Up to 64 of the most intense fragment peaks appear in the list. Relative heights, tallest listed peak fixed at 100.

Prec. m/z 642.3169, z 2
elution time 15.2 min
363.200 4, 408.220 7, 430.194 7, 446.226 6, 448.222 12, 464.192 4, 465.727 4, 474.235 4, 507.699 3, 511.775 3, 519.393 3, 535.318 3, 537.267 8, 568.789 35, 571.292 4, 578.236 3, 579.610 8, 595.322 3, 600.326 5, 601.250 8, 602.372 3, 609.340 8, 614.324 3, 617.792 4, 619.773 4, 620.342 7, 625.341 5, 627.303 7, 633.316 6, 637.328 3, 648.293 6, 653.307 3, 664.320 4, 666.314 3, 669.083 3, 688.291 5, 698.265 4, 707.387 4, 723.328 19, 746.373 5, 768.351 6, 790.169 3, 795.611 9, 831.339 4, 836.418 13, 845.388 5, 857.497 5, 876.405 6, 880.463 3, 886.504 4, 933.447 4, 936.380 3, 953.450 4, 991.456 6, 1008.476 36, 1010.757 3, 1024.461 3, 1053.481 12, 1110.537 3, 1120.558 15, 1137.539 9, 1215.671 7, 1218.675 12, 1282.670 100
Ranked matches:
#1 FKD(cam)LGEENFK (0.85)
Modified residues: carbamidomethylation on D3
Chemical formula: C58H86N14O19
Calculated monoisotopic mass: 1282.6194 Da
Share of listed intensity explained: 35%
Bond coverage: 8 of 9
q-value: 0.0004
Protein: Albumin (ALB, P02768)
Position in protein: 35-44
Measured neutral mass: 1282.619 Da
Fragment annotation:
| m/z | ion |
|---|---|
| 408.220 | y3 |
| 430.194 | b7-NH3²⁺ |
| 448.222 | b3 |
| 537.267 | y4 |
| 568.789 | y9²⁺ |
| 600.326 | b5-H2O |
| 633.316 | precursor-H2O²⁺ |
| 648.293 | y5-H2O |
| 666.314 | y5 |
| 723.328 | y6 |
| 836.418 | y7 |
| 876.405 | b7 |
| 991.456 | y8-NH3 |
| 1008.476 | y8 |
| 1137.539 | b9 |

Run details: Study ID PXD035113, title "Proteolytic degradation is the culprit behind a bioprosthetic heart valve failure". Sample: Homo sapiens. Proteolysis was carried out with trypsin. The instrument in this experiment was maXis.